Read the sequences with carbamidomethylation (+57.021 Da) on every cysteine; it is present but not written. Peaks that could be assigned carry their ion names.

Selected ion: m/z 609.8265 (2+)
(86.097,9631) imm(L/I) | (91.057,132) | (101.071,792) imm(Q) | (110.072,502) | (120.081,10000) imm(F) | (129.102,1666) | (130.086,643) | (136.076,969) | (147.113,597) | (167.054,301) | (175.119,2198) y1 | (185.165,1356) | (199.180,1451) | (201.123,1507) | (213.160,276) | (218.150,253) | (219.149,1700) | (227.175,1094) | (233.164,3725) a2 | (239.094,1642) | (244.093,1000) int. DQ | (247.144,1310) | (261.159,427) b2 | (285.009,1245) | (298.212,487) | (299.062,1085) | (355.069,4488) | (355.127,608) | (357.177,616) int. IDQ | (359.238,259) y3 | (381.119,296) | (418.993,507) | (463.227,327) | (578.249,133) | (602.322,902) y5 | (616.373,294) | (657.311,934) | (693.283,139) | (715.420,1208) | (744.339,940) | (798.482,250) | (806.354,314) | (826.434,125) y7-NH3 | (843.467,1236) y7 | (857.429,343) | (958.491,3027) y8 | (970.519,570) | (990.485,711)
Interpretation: FIDQLNEIAR
Estimated probability: 0.99
Elemental formula: C54H87N15O17; Precursor mass error: -1.6 ppm; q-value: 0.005; Measured neutral mass: 1217.638 Da

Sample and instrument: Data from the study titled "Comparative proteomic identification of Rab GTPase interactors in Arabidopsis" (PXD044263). This sample is of Arabidopsis thaliana origin. Liquid-grown seedling roots treated with NAA; DTSSP crosslinking, microsome solubilisation in CHAPS, anti-GFP magnetic bead co-IP; short SDS-PAGE, in-gel trypsin digestion; C18 nanoLC 60 min gradient, Q Exactive HF, top-12 HCD. Experimental condition: strain: Col-0; material: roots; treatment: naphthyl acetic acid; dose: 5 µM; time: 3 days after treatment (17 days growth); medium: 0.3x Murashige and Skoog, 1% sucrose, liquid; extract: anti-GFP co-immunoprecipitation of crosslinked microsomes. Digestion of the proteins employed trypsin.